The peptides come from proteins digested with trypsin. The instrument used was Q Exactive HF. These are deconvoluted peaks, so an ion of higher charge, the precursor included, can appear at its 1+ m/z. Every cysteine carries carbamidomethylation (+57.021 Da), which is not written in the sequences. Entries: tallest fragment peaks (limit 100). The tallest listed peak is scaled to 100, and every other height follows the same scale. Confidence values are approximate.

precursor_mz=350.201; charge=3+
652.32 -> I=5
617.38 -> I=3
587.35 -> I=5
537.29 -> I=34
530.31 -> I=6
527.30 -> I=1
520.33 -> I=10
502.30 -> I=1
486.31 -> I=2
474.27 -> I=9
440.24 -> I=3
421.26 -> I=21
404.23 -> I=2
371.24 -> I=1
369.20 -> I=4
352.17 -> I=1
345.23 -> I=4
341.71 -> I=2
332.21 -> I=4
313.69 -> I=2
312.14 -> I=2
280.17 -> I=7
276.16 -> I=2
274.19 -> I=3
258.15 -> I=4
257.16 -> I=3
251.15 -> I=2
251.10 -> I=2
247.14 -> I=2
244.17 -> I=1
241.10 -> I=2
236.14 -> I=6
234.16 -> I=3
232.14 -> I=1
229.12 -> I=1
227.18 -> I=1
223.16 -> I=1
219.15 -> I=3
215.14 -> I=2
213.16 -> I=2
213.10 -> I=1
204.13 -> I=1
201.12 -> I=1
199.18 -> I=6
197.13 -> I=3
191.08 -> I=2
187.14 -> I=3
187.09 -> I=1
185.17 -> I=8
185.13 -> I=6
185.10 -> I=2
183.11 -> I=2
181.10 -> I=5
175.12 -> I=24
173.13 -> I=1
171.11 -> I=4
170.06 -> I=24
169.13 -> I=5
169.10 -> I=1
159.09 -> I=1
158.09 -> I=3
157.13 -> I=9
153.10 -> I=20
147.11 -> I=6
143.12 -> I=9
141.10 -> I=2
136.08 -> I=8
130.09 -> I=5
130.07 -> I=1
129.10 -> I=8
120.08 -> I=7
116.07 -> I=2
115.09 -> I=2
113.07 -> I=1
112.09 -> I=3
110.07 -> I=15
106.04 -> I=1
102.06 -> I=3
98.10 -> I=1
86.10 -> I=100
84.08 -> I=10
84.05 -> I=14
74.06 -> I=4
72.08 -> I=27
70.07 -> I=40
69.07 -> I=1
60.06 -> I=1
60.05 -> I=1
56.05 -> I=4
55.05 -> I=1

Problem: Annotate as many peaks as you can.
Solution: 86.10 is Imm-L/I; 70.07 is Imm-P; 537.29 is y5; 72.08 is Imm-V; 175.12 is y1; 110.07 is Imm-H; 157.13 is a2; 143.12 is AV-CO internal; 185.17 is VI-CO internal; 185.13 is b2; 652.32 is y6; 171.11 is AV internal; 369.20 is y3; 158.09 is y1-NH3; 440.24 is y4; 112.09 is Imm-R-NH3; 213.16 is VI internal; 141.10 is PA-CO internal; 185.10 is y3++; 169.10 is PA internal; 232.14 is y2; 229.12 is ID internal; 352.17 is y3-NH3; 201.12 is ID-CO internal

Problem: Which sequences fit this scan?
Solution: LAVIDPAHGR [99%]